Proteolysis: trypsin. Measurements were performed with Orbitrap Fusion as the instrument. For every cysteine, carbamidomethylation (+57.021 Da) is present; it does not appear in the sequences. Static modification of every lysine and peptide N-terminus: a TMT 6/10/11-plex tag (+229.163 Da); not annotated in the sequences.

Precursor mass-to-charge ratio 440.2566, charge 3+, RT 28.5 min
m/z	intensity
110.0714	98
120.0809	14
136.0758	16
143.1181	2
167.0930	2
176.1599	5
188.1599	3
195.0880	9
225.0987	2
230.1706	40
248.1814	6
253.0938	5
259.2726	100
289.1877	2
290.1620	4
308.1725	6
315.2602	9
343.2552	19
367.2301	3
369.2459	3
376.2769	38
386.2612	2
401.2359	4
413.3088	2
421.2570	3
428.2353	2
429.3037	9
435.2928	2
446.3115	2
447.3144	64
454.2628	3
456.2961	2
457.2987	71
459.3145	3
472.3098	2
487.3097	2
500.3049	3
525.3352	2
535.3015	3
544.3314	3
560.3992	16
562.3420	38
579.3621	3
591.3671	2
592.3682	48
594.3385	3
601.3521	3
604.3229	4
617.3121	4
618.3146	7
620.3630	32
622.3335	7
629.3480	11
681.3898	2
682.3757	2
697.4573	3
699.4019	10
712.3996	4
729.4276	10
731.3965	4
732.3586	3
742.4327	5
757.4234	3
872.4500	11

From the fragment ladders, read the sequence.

Converting the precursor at m/z 440.2566 (3+) to neutral mass gives 1317.748 Da.

y series, read from the C-terminus, starting from water plus a proton (19.018):
y1 376.2769: +357.2591 = K(+229.16)
y2 447.3144: +71.0375 = A
y3 562.3420: +115.0276 = D
y4 699.4019: +137.0599 = H
End of the y ladder to MH+: 619.35 = a gap (residues unknown)

b ladder from the N-terminus, baseline proton = 1.007:
b1 343.2552: +342.2479 = L/I with the terminal +229.16
b2 457.2987: +114.0435 = N
b3 620.3630: +163.0643 = Y
b4 757.4234: +137.0604 = H
b5 872.4500: +115.0266 = D
From the end of the b ladder to the whole peptide (MH+, less water): 428.29 = a gap (could be A + K(+229.16), in either order)

The peptide matched here is INYHDAK; its mass is calculated as 1317.745 Da. Note that the steps do not separate L from I.

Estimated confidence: 99%
Peaks accounted for:
mz,ion
110.0714,immonium H
136.0758,immonium Y
225.0987,internal-HD-CO
230.1706,intact tag
253.0938,internal-HD
315.2602,a1
343.2552,b1
376.2769,y1
429.3037,a2
447.3144,y2
457.2987,b2
544.3314,y3-H2O
562.3420,y3
592.3682,a3
620.3630,b3
681.3898,y4-H2O
682.3757,y4-NH3
699.4019,y4
729.4276,a4
757.4234,b4
872.4500,b5